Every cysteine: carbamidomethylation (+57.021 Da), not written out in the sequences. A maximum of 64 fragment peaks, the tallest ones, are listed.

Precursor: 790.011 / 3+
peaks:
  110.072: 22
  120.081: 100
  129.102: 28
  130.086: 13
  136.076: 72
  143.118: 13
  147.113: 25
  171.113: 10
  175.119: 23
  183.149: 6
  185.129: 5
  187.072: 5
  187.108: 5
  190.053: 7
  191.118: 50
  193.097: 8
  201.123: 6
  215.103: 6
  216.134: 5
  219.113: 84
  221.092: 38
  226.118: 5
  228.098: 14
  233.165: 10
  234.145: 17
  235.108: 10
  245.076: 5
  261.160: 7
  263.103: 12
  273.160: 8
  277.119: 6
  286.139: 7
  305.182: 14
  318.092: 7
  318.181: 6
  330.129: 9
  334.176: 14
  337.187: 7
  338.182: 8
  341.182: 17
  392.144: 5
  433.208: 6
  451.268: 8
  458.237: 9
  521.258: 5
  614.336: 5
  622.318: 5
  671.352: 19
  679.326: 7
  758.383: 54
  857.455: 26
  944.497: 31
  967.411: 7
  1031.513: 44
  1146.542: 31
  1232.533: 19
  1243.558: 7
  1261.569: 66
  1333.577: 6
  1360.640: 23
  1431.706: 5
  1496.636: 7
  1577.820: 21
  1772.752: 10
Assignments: 110.07 (immonium H), 120.08 (immonium F), 129.10 (y1-H2O), 130.09 (y1-NH3), 136.08 (immonium Y), 147.11 (y1), 193.10 (a2), 216.13 (y2-H2O), 221.09 (b2), 234.15 (y2), 305.18 (y3), 318.18 (internal-GLF), 334.18 (b3), 392.14 (internal-DFE), 433.21 (internal-GLFD), 521.26 (y5), 679.33 (y7), 967.41 (y9), 1232.53 (y11), 1333.58 (y12), 1496.64 (y13), 1772.75 (y15)
Candidate: YGLFDFEYTHQCQGTSEASK
Certainty: very high
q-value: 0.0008; Precursor neutral mass: 2367.011 Da; Order not shown by the fragments: Y1-G2, F4-D5, F6-E7, H10-Q11, C12-Q13, G14-T15, S16-E17

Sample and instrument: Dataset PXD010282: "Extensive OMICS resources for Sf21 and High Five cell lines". The study's record names Spodoptera frugiperda and Trichoplusia ni. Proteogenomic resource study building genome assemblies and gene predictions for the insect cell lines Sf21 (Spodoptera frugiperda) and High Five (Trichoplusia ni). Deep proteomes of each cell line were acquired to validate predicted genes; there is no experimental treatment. Conditions of this sample: strain: Sf21; material: cells; extract: tryptic peptides, high pH reversed-phase prefractionated; method: MaxQuant Andromeda peak list, HCD FTMS. The peptides result from digestion with trypsin. The software merged each recognised isotope cluster into one peak at charge 1.